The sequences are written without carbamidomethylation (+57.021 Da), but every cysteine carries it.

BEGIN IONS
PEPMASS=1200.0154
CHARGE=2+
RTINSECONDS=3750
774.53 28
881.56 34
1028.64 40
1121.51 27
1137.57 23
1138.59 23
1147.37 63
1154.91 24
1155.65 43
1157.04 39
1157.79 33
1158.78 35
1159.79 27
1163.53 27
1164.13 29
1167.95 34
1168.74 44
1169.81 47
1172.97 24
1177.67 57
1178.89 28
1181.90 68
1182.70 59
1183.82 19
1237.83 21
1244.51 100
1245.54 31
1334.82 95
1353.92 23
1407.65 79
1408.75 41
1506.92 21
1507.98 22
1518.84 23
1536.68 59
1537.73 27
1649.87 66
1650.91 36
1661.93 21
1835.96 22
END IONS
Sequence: ESAEFSVLEYSEM(+15.99)GSSFN(+0.98)GSPK
Confidence: 80%
Measured neutral mass: 2398.016 Da
Fragment ions:
y12	1244.51
y13	1407.65
y15	1649.87
y14	1536.68
b10	1155.65
y13 iso1	1408.75
y10	1028.64
y15 iso1	1650.91
y9	881.56
y11	1157.79
y12 iso1	1245.54
y14 iso1	1537.73
b13	1518.84
b10-18	1137.57
y17	1835.96

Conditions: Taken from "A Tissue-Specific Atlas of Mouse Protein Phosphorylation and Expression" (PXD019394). The sample was obtained from Mus musculus. Experimental condition: run type: fraction series; material: brain; extract: whole proteome, in-gel tryptic digest; fraction: 3. Enzyme: trypsin. The peptide ions were fragmented by CID; the mass spectrometer was LTQ Orbitrap. Low-resolution MS/MS; allow 0.5 m/z on fragment masses.